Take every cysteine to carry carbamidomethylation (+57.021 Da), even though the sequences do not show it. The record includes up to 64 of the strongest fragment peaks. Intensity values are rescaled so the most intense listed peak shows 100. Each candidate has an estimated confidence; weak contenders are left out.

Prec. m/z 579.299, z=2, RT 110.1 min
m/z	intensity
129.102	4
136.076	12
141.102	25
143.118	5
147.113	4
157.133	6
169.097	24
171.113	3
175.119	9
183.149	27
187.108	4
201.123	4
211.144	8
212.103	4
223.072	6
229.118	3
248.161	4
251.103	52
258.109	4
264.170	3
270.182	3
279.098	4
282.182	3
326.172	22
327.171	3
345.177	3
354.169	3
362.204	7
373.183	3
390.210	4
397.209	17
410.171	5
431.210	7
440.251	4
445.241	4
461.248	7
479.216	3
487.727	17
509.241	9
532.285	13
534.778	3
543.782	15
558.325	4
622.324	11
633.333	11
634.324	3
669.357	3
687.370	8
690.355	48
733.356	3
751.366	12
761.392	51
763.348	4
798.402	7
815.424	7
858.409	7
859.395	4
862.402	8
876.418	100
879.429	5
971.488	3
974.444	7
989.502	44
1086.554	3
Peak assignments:
  175.12 y1+
  390.21 y3+
  461.25 y4+
  532.29 y5+
  633.33 y6+
  690.36 y7+
  761.39 y8+
  876.42 y9+
  989.50 y10+
  1086.55 y11+
  543.78 y11++
  169.10 b2+
  282.18 b3+
  397.21 b4+
  373.18 y3-NH3+
  858.41 y9-H2O+
  859.40 y9-NH3+
  971.49 y10-H2O+
  534.78 y11-H2O++
  264.17 b3-H2O+
  141.10 a2+
  183.15 int PI-CO
  201.12 int ID-CO
  211.14 int PI
  229.12 int ID
  326.17 int PID
Interpretation: APIDAGTAASQR
Est. probability: 0.99
Share of listed intensity explained: 64%
Bond coverage: 10 of 11
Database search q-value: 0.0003
From protein: ESX-1 secretion-associated protein EspE (espE, P9WJD3)
Position in protein: 384-395
Organism: Mycobacterium tuberculosis
Likely also present: DYQELM[+15.9949]NTK, charge 2, m/z 579.26; its peaks: y1+ 147.11, y2+ 248.16, b2+ 279.10, y3+ 362.20, y4+ 509.24, y5+ 622.32, y6+ 751.37, y7+ 879.43

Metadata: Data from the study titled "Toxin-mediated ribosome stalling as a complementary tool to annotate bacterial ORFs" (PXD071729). The sample derives from Mycobacterium tuberculosis H37Rv. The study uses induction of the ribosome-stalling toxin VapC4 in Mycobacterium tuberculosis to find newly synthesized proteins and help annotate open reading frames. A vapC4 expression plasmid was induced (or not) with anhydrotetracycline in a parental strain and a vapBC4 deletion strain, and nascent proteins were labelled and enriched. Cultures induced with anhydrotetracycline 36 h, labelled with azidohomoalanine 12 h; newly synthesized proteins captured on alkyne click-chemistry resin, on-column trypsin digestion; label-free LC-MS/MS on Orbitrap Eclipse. The digestion used trypsin. Instrument used: Orbitrap Eclipse.